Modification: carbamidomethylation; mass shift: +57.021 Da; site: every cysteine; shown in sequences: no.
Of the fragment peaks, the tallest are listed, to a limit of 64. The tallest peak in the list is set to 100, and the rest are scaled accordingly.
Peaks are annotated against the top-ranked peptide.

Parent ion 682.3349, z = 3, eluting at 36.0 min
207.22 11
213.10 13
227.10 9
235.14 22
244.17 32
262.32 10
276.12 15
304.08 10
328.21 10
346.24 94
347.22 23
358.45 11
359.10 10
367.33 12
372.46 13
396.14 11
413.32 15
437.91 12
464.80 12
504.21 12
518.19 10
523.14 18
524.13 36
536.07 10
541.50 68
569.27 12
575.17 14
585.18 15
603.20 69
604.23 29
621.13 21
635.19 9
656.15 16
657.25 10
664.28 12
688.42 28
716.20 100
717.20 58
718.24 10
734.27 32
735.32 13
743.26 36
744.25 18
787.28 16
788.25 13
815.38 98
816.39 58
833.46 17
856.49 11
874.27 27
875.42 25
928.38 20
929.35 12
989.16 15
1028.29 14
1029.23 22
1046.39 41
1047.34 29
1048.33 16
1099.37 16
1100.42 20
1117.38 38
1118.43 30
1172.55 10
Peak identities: nothing assigned
Assignment: no confident match
Neutral mass: 2043.983 Da

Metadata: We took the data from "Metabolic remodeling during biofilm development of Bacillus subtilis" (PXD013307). Origin (species): Bacillus subtilis subsp. subtilis NCIB 3610 = ATCC 6051 = DSM 10. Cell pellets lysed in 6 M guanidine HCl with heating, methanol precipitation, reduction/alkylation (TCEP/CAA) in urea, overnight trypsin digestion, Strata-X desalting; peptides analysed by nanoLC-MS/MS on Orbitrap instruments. The sample: strain: NCIB 3610; material: pellicle biofilm cells; time: 28 h. Proteolytic enzyme: trypsin. The fragments were produced by HCD. Fragment masses are of low resolution, good to about 0.5 m/z.